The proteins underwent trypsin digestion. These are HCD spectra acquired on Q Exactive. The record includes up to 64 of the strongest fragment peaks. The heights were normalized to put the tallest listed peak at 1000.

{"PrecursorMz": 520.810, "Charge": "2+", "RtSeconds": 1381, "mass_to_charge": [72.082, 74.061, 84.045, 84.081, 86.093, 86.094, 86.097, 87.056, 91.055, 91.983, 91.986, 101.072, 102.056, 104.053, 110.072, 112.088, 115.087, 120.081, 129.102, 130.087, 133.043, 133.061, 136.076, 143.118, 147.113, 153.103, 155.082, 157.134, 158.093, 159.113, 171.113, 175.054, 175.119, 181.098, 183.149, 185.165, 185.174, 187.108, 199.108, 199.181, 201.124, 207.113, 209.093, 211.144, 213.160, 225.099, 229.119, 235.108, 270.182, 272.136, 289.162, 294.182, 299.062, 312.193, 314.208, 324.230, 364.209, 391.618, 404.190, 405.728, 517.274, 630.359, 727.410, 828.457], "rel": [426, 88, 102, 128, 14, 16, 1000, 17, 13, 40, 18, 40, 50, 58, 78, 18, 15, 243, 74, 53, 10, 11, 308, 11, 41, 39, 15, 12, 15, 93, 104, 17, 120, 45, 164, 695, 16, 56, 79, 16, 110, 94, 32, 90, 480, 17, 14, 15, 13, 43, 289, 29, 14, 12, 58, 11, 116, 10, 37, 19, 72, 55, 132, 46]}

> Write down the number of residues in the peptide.
Its length is 9 residues.

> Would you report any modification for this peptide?
None to report.

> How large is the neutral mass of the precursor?
Take the m/z, subtract 1.00728, multiply what remains by 2, and you get 1039.605 Da.

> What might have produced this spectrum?
LVTPLLDNR
Conf.: 0.99

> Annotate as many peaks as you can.
86.10 = imm L/I; 185.17 = a2+; 213.16 = b2+; 72.08 = imm V; 289.16 = y2+; 183.15 = PL-CO internal; 727.41 = y6+; 175.12 = y1+; 364.21 = y6++; 201.12 = VT internal; 171.11 = TP-CO internal; 211.14 = PL internal; 74.06 = imm T; 199.11 = TP internal; 517.27 = y4+; 314.21 = b3+; 630.36 = y5+; 828.46 = y7+; 181.10 = TP-H2O internal; 272.14 = y2-NH3+; 404.19 = y3+; 294.18 = TPL-H2O internal; 405.73 = y7-H2O++; 112.09 = imm R-NH3; 87.06 = imm N; 158.09 = y1-NH3+; 229.12 = LD internal; 312.19 = TPL internal; 324.23 = PLL internal

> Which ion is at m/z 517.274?
That peak, m/z 517.274, is y4+: the last 4 residues (LDNR), charge 1+.

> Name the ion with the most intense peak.
m/z 86.097 represents imm L/I, namely the immonium ion of leucine or isoleucine.

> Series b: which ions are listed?
b2 and b3.